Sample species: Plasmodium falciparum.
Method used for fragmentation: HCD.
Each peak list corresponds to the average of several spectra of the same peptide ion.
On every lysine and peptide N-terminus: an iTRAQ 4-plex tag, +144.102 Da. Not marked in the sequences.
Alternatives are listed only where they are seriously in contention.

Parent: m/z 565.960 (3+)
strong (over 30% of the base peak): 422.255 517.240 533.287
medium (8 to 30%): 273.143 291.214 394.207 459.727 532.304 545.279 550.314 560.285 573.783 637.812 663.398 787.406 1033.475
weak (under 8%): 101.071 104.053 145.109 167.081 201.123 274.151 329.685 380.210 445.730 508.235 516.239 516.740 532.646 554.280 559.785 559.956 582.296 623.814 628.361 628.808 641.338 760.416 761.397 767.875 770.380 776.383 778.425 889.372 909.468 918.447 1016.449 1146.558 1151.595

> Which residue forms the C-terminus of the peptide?
Lysine [K].

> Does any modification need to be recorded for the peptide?
Nope.

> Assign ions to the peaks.
* 291.214 = y1
* 422.255 = y2
* 550.314 = y3
* 663.398 = y4
* 778.425 = y5
* 909.468 = y6
* 1151.595 = y8
* 274.151 = b1
* 545.279 = b3
* 273.143 = b3++
* 329.685 = b4++
* 787.406 = b5
* 394.207 = b5++
* 918.447 = b6
* 459.727 = b6++
* 1033.475 = b7
* 517.240 = b7++
* 1146.558 = b8
* 573.783 = b8++
* 637.812 = b9++
* 532.304 = y3-H2O
* 533.287 = y3-NH3
* 760.416 = y5-H2O
* 761.397 = y5-NH3
* 641.338 = b4-NH3
* 770.380 = b5-NH3
* 1016.449 = b7-NH3
* 508.235 = b7-H2O++
* 628.808 = b9-H2O++
* 559.956 = prec-H2O+++
* 560.285 = prec-NH3+++
* 101.071 = imm(Q)
* 104.053 = imm(M)
* 145.109 = whole tag

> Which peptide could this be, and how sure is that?
1) ERDLEMDLQMK [very strong, 99%]

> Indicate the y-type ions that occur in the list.
y1, y2, y3, y4, y5, y6 and y8.

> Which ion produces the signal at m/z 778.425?
m/z 778.425 is y5: the last 5 residues (DLQMK), charge 1+.